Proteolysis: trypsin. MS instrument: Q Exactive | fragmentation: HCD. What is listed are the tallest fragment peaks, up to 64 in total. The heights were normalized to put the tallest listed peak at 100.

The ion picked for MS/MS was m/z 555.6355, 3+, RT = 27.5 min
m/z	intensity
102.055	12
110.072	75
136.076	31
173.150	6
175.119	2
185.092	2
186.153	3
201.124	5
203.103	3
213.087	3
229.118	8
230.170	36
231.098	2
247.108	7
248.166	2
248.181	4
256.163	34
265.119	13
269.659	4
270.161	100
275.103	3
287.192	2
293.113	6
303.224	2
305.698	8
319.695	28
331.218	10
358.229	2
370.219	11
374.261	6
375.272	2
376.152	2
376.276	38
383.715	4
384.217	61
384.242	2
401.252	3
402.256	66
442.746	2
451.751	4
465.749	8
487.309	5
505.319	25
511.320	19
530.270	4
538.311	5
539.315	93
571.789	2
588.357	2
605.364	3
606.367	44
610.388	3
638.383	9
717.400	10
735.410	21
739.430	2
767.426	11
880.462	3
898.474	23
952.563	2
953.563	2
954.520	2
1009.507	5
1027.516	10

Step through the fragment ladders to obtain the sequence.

Since the precursor at m/z 555.6355 has charge 3+, its neutral mass is 1663.885 Da.

y series read C-terminus first; origin at water plus a proton (19.018):
y1 376.276: +357.258 = K(+229.16)
y2 505.319: +129.043 = E
y3 606.367: +101.048 = T
y4 735.410: +129.043 = E
y5 898.474: +163.064 = Y
y6 1027.516: +129.042 = E
Going from the last y ion to the whole peptide (MH+): 637.38 = a stretch of undetermined residues

From the N-terminus, the b series, with one proton (1.007) as its origin:
b1 331.218: +330.211 = T with the terminal +229.16
b2 402.256: +71.038 = A
b3 539.315: +137.059 = H
b4 638.383: +99.068 = V
b5 767.426: +129.043 = E

It matches [+229.1629]-TAHVEYETEK[+229.1629], which is 1663.882 Da by calculation.

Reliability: 99%
Matched peaks:
102.06,immonium E
110.07,immonium H
136.08,immonium Y
201.12,int. VE-CO
203.10,int. ET-CO
213.09,int. ET-H2O
229.12,int. VE
230.17,intact tag
231.10,int. ET
265.12,int. EY-CO
270.16,b3++
275.10,int. EY-H2O
293.11,int. EY
303.22,a1
319.70,b4++
331.22,b1
374.26,a2
376.28,y1
384.22,b5++
384.24,b2-H2O
402.26,b2
465.75,b6++
487.31,y2-H2O
505.32,y2
511.32,a3
530.27,b7++
539.32,b3
571.79,b8-H2O++
588.36,y3-H2O
606.37,y3
610.39,a4
638.38,b4
717.40,y4-H2O
735.41,y4
739.43,a5
767.43,b5
880.46,y5-H2O
898.47,y5
1009.51,y6-H2O
1027.52,y6